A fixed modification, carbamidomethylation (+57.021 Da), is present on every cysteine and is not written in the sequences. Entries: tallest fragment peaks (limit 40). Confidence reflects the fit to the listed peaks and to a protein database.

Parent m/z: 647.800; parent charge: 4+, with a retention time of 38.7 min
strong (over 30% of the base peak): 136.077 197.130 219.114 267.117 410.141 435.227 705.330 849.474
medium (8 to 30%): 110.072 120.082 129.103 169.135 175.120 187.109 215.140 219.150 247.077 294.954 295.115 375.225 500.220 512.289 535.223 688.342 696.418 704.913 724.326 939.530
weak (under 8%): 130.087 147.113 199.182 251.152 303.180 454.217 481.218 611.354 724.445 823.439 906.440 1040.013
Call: YMDVPENN[+0.9840]QHGYEAGSVALHVEK, probability 30% / YMDVPEN[+0.9840]NQHGYEAGSVALHVEK, probability 30% / YMDVPENNQ[+0.9840]HGYEAGSVALHVEK, probability 20% / YMDVPENNQHGYEAGSVALHVEK isolated at M+1, probability 10%
Protein match: Dipeptidyl peptidase 9 (DPP9, Q86TI2); Protein positions: 770-792; Protein's organism: Homo sapiens
Peak annotations (best match): 110.072 immonium H, 129.103 y_1-H2O, 130.087 y_1-NH3, 136.077 immonium Y, 147.113 y_1, 267.117 a_2, 295.115 b_2, 375.225 y_3, 410.141 b_3, 512.289 y_4, 696.418 y_6, 939.530 y_9

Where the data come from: The sample analysed here came from Homo sapiens. Proteolytic enzyme: trypsin. Fragmentation method: HCD.